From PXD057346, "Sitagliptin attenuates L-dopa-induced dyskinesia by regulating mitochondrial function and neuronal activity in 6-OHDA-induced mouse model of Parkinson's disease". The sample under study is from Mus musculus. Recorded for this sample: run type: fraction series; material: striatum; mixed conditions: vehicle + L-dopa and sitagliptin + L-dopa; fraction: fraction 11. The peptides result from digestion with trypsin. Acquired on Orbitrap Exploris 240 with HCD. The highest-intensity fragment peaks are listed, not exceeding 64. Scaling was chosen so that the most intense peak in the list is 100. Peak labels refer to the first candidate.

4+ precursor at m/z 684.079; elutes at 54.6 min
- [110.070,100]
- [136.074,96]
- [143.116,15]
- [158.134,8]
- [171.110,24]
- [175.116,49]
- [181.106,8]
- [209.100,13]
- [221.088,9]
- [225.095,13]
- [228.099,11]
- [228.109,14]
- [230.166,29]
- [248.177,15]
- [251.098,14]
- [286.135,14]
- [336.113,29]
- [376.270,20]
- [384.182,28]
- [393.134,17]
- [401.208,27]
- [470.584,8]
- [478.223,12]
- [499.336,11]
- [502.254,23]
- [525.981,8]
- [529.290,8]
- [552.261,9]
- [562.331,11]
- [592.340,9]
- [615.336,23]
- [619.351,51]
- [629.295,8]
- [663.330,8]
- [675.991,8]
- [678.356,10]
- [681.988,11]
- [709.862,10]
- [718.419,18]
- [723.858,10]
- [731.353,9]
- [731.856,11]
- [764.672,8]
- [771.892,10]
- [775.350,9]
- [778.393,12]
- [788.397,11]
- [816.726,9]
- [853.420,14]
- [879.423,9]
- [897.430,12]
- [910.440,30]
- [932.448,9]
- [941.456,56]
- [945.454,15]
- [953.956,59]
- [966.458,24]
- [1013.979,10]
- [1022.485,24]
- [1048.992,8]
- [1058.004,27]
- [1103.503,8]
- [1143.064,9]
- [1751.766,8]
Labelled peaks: {"y1": 175.116, "y3": 401.208, "y4": 502.254, "y5": 615.336, "y6": 778.393, "y7": 941.456, "y10^2+": 771.892, "y11^2+": 853.420, "y12^2+": 910.440, "y13^2+": 953.956, "y14^2+": 1022.485, "y14^3+": 681.988, "y15^2+": 1058.004, "y17^2+": 1143.064, "y18^3+": 816.726, "b2": 171.110, "b3": 286.135, "y3-NH3": 384.182, "y14-NH3^2+": 1013.979, "y15-H2O^2+": 1048.992, "a2": 143.116, "AH-CO internal": 181.106, "AH internal": 209.100, "YG internal": 221.088, "HS internal": 225.095, "GDY internal": 336.113, "GDYG internal": 393.134, "Imm-H": 110.070, "Imm-Y": 136.074, "whole tag": 230.166}
Call: IGDYGLAHSNYK[TMT6plex]EDYYLTPER
Match confidence: very high
Modified residues: a TMT 6/10/11-plex tag on K12
Formula: C121[13C]4H182N29[15N]O39
Calculated mass: 2732.3285 Da
Cleavages seen: 15 of 20
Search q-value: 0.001
Protein: Serine/threonine-protein kinase LMTK3 (Lmtk3, Q5XJV6)
Protein positions: 282-302
Protein's organism: Mus musculus